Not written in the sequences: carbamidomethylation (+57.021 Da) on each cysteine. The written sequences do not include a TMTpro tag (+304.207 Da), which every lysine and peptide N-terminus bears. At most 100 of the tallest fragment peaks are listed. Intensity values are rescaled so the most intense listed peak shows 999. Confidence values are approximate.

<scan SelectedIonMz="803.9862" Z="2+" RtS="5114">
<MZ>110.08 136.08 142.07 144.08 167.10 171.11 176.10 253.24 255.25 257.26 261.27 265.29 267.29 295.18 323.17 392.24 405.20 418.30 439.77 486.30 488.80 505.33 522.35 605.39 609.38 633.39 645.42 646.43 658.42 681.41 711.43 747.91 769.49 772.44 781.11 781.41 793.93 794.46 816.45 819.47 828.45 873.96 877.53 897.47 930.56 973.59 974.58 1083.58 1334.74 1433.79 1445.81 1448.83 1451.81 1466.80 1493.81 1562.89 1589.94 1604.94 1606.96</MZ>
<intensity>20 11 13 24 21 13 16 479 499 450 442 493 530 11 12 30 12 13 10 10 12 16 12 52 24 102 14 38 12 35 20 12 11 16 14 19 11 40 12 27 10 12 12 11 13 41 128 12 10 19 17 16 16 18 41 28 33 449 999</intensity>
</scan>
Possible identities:
1. SLQPPVTEK (0.90)
Molecular formula: C60[13C]14H125N13[15N]4O21 | Explained intensity: 25% | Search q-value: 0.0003 | Stretches of unproven order: P5-V6, T7-K9
Fragment matches: 392.24 (b1), 505.33 (b2), 605.39 (a3), 633.39 (b3), 681.41 (y3), 877.53 (y5), 974.58 (y6), 1606.96 (precursor)

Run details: The sample material stems from Cricetulus griseus. The sample: run type: fraction series; strain: CHO-K1 GS; material: cells; extract: tryptic peptides, high pH reversed-phase fraction; fraction: fraction 3. The protein sample was treated with trypsin for digestion. Run on timsTOF Pro.